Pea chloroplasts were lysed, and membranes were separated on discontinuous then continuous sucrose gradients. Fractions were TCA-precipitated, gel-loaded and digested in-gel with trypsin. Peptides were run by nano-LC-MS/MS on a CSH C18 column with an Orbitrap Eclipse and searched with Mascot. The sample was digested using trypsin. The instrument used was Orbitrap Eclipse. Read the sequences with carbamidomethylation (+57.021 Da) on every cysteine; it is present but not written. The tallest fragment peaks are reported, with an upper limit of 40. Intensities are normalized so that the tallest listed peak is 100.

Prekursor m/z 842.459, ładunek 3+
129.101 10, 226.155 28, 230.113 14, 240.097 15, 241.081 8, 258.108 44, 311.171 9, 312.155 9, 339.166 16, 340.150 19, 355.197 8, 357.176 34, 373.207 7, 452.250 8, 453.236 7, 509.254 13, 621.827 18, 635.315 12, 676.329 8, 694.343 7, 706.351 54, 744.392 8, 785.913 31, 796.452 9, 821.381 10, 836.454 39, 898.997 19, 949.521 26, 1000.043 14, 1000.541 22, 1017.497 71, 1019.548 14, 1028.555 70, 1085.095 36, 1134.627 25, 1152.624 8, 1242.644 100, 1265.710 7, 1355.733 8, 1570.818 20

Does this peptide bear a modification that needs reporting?
No, nothing to report.

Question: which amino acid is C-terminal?
R, that is, arginine.

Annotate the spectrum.
y(11) 1242.644
y(9) 1017.497
y(20)^2 1028.555
y(6) 706.351
b(2) 258.108
prec-H2O^3 836.454
y(21)^2 1085.095
b(3) 357.176
y(15)^2 785.913
int. PK 226.155
y(18)^2 949.521
y(22)^2 1134.627
y(19)^2 isotope 1000.541
y(15) 1570.818
y(17)^2 898.997
b(3)-NH3 340.150
y(11)^2 621.827
b(3)-H2O 339.166
b(2)-H2O 240.097
y(19)^2 1000.043
y(20)-H2O^2 1019.548
a(2) 230.113
y(9)^2 509.254
y(5) 635.315
y(7) 821.381
int. PVD 312.155
b(12)-H2O 1152.624
y(12) 1355.733
b(2)-NH3 241.081
b(4)-H2O 452.250
int. LGTT 373.207
b(13)-H2O 1265.710
b(4)-NH3 453.236

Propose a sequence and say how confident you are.
QEVLGTTIIGGTIPKPVDAPESFR (near certain)

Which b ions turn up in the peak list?
b2 and b3.

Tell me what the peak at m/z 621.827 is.
What appears at m/z 621.827 is y(11)^2, namely the last 11 residues (PKPVDAPESFR), charge 2+.

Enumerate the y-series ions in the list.
y5, y6, y7, y9, y11, y12, y15, y17, y18, y19, y20, y21 and y22.